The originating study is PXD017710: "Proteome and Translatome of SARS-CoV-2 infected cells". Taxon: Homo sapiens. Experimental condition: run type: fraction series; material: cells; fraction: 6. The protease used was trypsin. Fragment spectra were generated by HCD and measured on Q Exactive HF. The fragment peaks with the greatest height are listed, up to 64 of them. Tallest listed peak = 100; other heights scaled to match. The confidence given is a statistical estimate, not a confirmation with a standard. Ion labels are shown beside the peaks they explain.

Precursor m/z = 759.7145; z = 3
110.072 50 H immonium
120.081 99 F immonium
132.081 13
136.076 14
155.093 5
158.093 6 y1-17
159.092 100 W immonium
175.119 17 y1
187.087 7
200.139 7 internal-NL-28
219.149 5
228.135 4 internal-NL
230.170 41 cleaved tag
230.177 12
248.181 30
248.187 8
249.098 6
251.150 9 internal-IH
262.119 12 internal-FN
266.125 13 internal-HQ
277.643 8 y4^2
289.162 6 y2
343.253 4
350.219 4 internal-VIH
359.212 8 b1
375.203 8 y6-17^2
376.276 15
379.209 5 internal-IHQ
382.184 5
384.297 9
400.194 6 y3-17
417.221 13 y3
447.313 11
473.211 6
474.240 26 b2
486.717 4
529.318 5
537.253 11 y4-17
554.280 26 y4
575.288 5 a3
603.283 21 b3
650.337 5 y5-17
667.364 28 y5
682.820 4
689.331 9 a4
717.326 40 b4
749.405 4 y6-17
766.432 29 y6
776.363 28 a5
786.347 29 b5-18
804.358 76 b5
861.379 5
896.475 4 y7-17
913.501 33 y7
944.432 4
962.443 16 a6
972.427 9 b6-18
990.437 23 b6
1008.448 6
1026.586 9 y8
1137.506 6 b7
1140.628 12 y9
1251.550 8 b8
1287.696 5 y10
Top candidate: (tmt)-EDENSWFNLFVIHQNR (very high)
Formula: C100[13C]4H150N27[15N]O30
Calculated monoisotopic mass: 2276.1177 Da
Precursor mass error: +1.7 ppm
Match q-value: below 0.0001
From protein: Double-strand break repair protein MRE11 (MRE11, P49959)
Location: 205-220
Measured neutral mass: 2276.122 Da
Stretches of unproven order: none